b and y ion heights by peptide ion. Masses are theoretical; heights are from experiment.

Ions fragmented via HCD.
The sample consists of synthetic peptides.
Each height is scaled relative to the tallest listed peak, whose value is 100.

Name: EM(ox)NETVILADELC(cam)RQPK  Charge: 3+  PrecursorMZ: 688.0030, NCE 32
147.1128 5 y1
244.1656 5 y2
277.0853 1 b2
558.7770 4 y9++
615.3190 8 y10++
671.8610 9 y11++
688.3559 100 y5
721.3952 10 y12++
771.9191 9 y13++
836.4404 4 y14++
893.4618 12 y15++
930.4825 2 y7
1116.5466 2 y9

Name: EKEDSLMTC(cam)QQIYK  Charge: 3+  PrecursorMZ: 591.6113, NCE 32
147.1128 54 y1
258.1448 12 b2
310.1761 69 y2
340.1923 2 y5++
387.1874 6 b3
420.2076 17 y6++
423.2602 21 y3
470.7315 16 y7++
502.2144 7 b4
551.3188 20 y4
589.2464 15 b5
679.3774 42 y5
702.3304 32 b6
822.3920 12 y13++
833.3710 12 b7
839.4080 70 y6
934.4186 4 b8
940.4557 100 y7
1071.4962 19 y8

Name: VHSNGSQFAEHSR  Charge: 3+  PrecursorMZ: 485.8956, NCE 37
175.1190 72 y1
200.1086 11 y3++
237.1346 79 b2
262.1510 33 y2
300.1484 9 y5++
324.1666 8 b3
399.2099 68 y3
429.1987 11 b8++
495.2310 11 b5
528.2525 74 y4
582.2631 25 b6
599.2896 100 y5
710.3217 11 b7
746.3580 63 y6
857.3900 21 b8
874.4166 10 y7

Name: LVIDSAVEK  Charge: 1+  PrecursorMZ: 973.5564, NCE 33
147.1128 23 y1
213.1598 100 b2
276.1554 44 y2
326.2438 16 b3
375.2238 60 y3
441.2708 27 b4
446.2609 41 y4
528.3028 25 b5
533.2930 72 y5
599.3399 59 b6
648.3199 49 y6
698.4083 10 b7
761.4039 36 y7
827.4509 3 b8
860.4724 6 y8

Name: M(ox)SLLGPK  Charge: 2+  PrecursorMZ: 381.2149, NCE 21
147.1128 6 y1
235.0747 23 b2
244.1656 15 y2
301.1870 100 y3
348.1588 19 b3
414.2711 67 y4
461.2428 3 b4
518.2643 4 b5
527.3552 43 y5
614.3872 52 y6

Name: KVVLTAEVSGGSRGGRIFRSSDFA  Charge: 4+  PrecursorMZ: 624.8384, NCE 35
228.1707 12 b2
237.1234 3 y2
327.2391 7 b3
440.3231 3 b4
504.9271 1 y14+++
523.9342 2 y15+++
541.3708 2 b5
552.9449 2 y16+++
578.2989 1 y10++
585.9677 13 y17+++
606.8096 2 y11++
628.9819 8 y18+++
652.6609 21 y19+++
686.3435 51 y20+++
724.0381 56 y21+++
728.3762 2 y13++
757.0610 100 y22+++
785.3976 4 y15++
790.0838 33 y23+++
828.9137 9 y16++
878.4479 5 y17++
942.4680 2 y8
942.9692 5 y18++
978.4877 6 y19++
1029.0116 9 y20++
1085.5536 5 y21++